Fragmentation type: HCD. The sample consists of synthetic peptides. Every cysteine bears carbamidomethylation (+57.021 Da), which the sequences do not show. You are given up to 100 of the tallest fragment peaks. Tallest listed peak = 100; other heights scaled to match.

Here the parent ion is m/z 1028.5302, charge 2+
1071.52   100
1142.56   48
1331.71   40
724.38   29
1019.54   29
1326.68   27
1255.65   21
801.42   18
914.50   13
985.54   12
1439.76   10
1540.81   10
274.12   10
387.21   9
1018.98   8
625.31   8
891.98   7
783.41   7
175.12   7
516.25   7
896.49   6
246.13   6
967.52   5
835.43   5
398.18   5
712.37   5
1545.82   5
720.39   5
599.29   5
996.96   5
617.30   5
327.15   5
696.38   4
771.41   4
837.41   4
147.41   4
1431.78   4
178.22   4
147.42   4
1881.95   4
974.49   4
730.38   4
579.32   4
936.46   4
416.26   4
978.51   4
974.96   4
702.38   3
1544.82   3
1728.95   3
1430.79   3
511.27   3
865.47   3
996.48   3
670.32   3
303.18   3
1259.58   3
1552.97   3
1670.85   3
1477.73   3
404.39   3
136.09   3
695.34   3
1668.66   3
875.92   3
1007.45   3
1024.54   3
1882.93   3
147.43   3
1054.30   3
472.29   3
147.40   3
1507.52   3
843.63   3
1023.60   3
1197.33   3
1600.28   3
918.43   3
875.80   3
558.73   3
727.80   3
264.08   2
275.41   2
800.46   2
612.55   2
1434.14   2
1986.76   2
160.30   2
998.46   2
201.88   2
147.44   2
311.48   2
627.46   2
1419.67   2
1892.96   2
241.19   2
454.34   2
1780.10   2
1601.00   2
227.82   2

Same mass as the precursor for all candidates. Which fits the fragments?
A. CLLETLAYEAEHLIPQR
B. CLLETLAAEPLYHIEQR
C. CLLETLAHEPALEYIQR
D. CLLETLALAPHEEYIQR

D: CLLETLALAPHEEYIQR.

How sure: 99%
Interpreted peaks:
175.12,y1
246.13,a2
274.12,b2
303.18,y2
387.21,b3
416.26,y3
516.25,b4
579.32,y4
599.29,b5-H2O
617.30,b5
702.38,a6
712.37,b6-H2O
720.39,y12++
730.38,b6
783.41,b7-H2O
801.42,b7
835.43,y14++
837.41,y6
891.98,y15++
896.49,b8-H2O
914.50,b8
967.52,b9-H2O
985.54,b9
1071.52,y8
1142.56,y9
1255.65,y10
1326.68,y11
1439.76,y12
1477.73,b13
1540.81,y13
1881.95,b16